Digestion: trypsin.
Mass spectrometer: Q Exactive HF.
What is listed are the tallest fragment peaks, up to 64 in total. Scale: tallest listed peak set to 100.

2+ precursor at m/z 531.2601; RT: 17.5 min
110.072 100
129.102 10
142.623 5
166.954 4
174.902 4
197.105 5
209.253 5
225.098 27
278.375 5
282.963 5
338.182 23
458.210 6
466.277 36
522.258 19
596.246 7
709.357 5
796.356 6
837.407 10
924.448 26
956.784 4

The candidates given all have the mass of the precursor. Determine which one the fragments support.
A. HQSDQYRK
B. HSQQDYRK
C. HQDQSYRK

HSQQDYRK, option B. b and y ions matched: 5 for A, 7 for B and 4 for C.

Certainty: firm
Fragment ions:
110.07 → imm(H)
466.28 → y3
225.10 → b2
924.45 → y7
522.26 → p-H2O 2+
837.41 → y6
129.10 → y1-H2O
596.25 → b5
458.21 → b7 2+
197.11 → a2
709.36 → y5